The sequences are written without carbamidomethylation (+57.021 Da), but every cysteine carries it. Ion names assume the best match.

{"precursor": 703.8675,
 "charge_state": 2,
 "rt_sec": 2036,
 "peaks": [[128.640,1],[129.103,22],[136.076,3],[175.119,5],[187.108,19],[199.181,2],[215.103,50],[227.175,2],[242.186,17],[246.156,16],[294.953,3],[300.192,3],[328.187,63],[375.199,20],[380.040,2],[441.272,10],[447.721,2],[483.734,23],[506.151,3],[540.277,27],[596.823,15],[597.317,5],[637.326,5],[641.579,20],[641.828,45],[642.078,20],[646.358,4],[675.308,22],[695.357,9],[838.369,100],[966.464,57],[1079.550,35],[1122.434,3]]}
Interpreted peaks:
Y immonium	136.076
y1	175.119
a2	187.108
int IL-CO	199.181
b2	215.103
int IL	227.175
int LK	242.186
y2	246.156
a3	300.192
b3	328.187
y3	375.199
b4	441.272
y8(2+)	483.734
y9(2+)	540.277
y10(2+)	596.823
y11(2+)	646.358
y6	675.308
precursor-NH3(2+)	695.357
y7	838.369
y8	966.464
y9	1079.550
ID: DVILKYNADEAR
Match confidence: 99%
Could also be: none in contention
Modifications: none | Calculated monoisotopic mass: 1405.7201 Da | Precursor mass error: +0.2 ppm | Explained intensity: 79% | Neutral mass: 1405.720 Da | Stretches of unproven order: N7-D9

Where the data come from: The origin of the sample is Homo sapiens. These are HCD spectra.